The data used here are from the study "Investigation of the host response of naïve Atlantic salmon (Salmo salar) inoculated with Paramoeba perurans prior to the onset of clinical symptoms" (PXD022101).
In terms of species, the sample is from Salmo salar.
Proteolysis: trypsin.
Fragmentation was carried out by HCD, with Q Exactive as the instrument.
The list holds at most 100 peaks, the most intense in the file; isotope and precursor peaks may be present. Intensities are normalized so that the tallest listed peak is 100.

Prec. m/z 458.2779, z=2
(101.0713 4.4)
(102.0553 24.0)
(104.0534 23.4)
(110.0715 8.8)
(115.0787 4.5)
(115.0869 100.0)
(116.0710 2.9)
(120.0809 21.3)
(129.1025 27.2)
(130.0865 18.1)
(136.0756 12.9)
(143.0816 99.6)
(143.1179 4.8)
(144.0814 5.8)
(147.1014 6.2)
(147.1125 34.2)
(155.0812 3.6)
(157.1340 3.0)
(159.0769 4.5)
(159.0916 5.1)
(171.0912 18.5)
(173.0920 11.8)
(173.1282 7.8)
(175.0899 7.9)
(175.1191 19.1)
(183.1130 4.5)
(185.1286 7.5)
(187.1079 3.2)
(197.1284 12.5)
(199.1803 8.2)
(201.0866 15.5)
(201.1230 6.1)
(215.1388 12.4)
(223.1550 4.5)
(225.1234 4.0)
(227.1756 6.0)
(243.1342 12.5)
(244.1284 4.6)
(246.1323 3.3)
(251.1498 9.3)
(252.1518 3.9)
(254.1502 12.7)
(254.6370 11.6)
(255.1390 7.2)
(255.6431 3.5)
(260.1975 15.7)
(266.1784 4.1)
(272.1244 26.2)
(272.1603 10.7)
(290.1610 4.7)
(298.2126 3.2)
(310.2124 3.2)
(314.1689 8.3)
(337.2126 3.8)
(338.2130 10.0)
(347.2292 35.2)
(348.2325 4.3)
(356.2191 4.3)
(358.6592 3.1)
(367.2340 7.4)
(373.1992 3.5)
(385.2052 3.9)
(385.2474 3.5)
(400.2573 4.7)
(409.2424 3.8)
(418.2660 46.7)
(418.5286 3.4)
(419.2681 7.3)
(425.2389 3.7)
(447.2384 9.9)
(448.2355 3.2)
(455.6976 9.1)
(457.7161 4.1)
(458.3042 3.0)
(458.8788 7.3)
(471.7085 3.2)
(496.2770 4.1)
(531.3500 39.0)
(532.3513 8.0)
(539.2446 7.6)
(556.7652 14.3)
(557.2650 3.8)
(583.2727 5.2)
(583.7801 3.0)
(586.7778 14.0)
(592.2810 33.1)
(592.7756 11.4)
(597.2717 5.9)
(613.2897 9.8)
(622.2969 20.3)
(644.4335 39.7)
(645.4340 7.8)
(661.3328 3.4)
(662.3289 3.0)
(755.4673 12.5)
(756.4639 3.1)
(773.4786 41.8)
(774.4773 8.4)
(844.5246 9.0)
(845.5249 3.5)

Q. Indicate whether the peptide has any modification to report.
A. No, none.

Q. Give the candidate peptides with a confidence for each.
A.
1. AAELLASLK	confident

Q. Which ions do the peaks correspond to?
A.
- 147.1125: y1
- 260.1975: y2
- 347.2292: y3
- 418.2660: y4
- 531.3500: y5
- 266.1784: y5^2+
- 644.4335: y6
- 773.4786: y7
- 143.0816: b2
- 272.1244: b3
- 385.2052: b4
- 129.1025: y1-H2O
- 130.0865: y1-NH3
- 400.2573: y4-H2O
- 201.1230: y4-NH3^2+
- 755.4673: y7-H2O
- 115.0869: a2
- 244.1284: a3
- 157.1340: LA-CO internal
- 159.0769: AS internal
- 173.0920: AE-CO internal
- 185.1286: LA internal
- 199.1803: LL-CO internal
- 201.0866: AE internal
- 215.1388: EL-CO internal
- 225.1234: EL-H2O internal
- 227.1756: LL internal
- 243.1342: EL internal
- 254.1502: LAS-H2O internal
- 272.1603: LAS internal
- 298.2126: LLA internal
- 314.1689: AEL internal
- 356.2191: ELL internal
- 385.2474: LLAS internal
- 102.0553: E immonium
- 348.2325: y3 isotope
- 419.2681: y4 isotope
- 532.3513: y5 isotope
- 645.4340: y6 isotope
- 756.4639: y7-H2O isotope
- 774.4773: y7 isotope

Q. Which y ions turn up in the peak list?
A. y1, y2, y3, y4, y5, y6 and y7.